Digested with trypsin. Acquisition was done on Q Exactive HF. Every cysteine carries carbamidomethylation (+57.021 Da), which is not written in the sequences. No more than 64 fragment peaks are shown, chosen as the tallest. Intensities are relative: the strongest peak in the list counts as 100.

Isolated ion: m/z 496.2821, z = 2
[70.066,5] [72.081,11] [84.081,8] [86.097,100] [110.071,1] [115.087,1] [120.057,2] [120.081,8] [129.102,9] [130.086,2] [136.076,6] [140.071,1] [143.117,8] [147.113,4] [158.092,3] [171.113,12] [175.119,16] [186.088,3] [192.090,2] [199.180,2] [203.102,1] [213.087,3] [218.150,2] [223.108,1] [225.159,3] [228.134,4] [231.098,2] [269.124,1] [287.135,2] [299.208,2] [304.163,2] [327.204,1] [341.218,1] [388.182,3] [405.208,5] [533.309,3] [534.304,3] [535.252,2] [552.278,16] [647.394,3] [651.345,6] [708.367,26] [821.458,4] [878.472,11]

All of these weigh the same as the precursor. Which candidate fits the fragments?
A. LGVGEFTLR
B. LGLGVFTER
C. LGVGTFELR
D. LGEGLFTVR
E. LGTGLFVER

The answer is B. Matched b and y ions per candidate: 5 for A, 10 for B, 5 for C, 4 for D and 5 for E.

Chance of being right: 99%
Matched peaks: y1 (175.119), y2 (304.163), y3 (405.208), y4 (552.278), y5 (651.345), y6 (708.367), y7 (821.458), y8 (878.472), b2 (171.113), b4 (341.218), y1-NH3 (158.092), y2-NH3 (287.135), y3-NH3 (388.182), y4-NH3 (535.252), a2 (143.117), int(TE-CO) (203.102), int(TE-H2O) (213.087), int(GLG) (228.134), int(TE) (231.098), int(GLGV) (327.204), imm. V (72.081), imm. L/I (86.097), imm. F (120.081)